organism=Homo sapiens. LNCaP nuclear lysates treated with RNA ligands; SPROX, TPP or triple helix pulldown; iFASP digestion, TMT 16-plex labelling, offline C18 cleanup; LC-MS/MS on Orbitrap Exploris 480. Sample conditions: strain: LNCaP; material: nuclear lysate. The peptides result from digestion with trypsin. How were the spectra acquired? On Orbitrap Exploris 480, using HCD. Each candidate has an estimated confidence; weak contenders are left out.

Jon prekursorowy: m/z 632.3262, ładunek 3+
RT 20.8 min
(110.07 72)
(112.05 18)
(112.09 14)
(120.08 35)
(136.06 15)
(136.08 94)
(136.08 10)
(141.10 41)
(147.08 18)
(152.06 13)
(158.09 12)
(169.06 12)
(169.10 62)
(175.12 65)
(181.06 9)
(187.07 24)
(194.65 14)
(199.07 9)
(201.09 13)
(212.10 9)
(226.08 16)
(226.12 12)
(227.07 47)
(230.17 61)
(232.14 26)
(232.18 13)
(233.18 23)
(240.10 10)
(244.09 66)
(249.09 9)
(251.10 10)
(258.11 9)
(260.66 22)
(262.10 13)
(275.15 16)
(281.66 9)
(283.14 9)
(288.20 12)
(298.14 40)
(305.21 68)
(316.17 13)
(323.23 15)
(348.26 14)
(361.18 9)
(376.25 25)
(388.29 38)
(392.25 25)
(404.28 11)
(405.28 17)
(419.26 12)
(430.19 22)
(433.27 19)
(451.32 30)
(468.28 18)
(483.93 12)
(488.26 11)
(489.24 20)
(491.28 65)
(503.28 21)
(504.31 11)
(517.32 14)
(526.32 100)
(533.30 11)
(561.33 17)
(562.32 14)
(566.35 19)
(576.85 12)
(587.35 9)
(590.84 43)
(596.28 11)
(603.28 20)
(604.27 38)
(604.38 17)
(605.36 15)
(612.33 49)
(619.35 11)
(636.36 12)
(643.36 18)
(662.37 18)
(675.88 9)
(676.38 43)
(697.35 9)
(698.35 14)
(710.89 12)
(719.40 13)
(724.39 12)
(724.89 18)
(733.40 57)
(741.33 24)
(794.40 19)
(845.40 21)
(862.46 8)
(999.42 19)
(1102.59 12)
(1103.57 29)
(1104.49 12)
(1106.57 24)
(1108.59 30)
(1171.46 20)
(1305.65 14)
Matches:
1. [TMTpro]-ADAGK[TMTpro]EGNNPAEN (confidence 0.99)
PTMs: a TMTpro tag on the N-terminus and a TMTpro tag on K5
Monoisotopic mass: 1893.9678 Da
Precursor error: -5.8 ppm
Share of listed intensity explained: 27%
Cleavages seen: 9 of 12
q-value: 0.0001
Protein's organism: Homo sapiens
Order not fixed by the main ion series: G4-K5, P10-A11, E12-N13
Fragment ions: y2-H2O 244.09, y2 262.10, int PAE 298.14, cleaved tag 305.21, a1 348.26, b1 376.25, y4 430.19, b2 491.28, b5-H2O++ 517.32, b5++ 526.32, b3 562.32, b6++ 590.84, b7++ 619.35, b8++ 676.38, b9-H2O++ 724.39, b9-NH3++ 724.89, b9++ 733.40